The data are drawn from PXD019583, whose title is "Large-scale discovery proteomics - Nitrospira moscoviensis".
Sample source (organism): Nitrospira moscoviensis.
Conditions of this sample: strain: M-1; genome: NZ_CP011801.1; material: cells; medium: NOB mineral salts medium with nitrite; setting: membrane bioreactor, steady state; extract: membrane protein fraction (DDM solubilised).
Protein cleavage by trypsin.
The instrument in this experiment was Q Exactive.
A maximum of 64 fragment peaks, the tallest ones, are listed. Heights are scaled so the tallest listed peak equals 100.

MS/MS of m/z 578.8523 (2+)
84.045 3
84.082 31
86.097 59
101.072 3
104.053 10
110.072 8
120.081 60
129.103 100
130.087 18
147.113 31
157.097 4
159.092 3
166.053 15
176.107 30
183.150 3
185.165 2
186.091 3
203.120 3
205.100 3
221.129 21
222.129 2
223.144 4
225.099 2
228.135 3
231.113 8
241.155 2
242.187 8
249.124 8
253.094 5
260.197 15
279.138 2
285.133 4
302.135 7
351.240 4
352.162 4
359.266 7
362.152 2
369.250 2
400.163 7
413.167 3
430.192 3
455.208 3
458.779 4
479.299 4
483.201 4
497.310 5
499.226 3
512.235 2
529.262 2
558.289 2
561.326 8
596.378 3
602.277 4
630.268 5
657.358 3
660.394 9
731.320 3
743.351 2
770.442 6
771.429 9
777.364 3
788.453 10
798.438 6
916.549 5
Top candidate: [+27.9949]-VLKQVSDVLK
Est. probability: 90%
Modifications: formylation on the N-terminus
Precursor error: +3.2 ppm
Intensity explained: 59%
Protein match: OmpA-like domain-containing protein (NITMOv2_2507, A0A0K2GD97)
Residues: 406-415
Protein's organism: Nitrospira moscoviensis
Measured neutral mass: 1155.690 Da
Order taken from the database: V1-L2, S6-D7
Fragment ions: imm(Q-NH3) at 84.045, imm(K-NH3) at 84.082, imm(L/I) at 86.097, imm(Q) at 101.072, y1-H2O at 129.103, y1-NH3 at 130.087, y1 at 147.113, b2-H2O at 223.144, b2 at 241.155, y2-H2O at 242.187, y2 at 260.197, int. VSD at 302.135, b3-H2O at 351.240, y3 at 359.266, b3 at 369.250, int. QVSD at 430.192, y8²⁺ at 458.779, b4-H2O at 479.299, b4 at 497.310, y5 at 561.326, b5 at 596.378, y6 at 660.394, y7-H2O at 770.442, y7-NH3 at 771.429, y7 at 788.453, b7 at 798.438, y8 at 916.549